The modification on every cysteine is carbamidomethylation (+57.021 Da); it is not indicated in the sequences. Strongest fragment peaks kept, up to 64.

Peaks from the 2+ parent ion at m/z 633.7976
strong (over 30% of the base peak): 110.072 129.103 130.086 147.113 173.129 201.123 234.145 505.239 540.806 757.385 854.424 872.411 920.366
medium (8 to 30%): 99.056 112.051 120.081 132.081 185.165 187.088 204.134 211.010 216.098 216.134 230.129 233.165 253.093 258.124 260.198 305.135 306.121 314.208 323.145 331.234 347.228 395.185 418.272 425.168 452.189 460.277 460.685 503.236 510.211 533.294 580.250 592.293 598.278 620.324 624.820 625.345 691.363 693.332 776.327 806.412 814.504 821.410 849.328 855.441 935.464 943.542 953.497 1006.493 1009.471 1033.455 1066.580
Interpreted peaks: y1 147.11, y2 234.15, y3 347.23, y5 533.29, y6 620.32, y7 757.39, y8 872.41, y9 1009.47, y9^2 505.24, y10^2 598.28, b2 258.12, b3 395.19, b4 510.21, b7 849.33, b7^2 425.17, b8 920.37, b8^2 460.69, b9 1033.46, y1-H2O 129.10, y1-NH3 130.09, y2-H2O 216.13, a2 230.13, int. HD 253.09, imm. H 110.07
Candidate peptides:
#1 AWHDHSDAISK [99%]
PTMs: none
Chemical formula: C55H79N17O18
Mass error: +1.4 ppm
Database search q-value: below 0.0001
Taxon: Staphylococcus aureus
Measured neutral mass: 1265.581 Da
Likely co-fragmented peptide: TVIVYVTDTQK (2+), giving b2 201.12, b3 314.21, y5 592.29, y6 691.36, y7 854.42, y8 953.50, y9 1066.58

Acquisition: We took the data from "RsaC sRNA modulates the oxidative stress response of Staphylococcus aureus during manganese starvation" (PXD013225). Sample: Staphylococcus aureus. Sample details: material: cytoplasmic proteins; method: label-free nanoLC-MS/MS. The digesting enzyme was trypsin.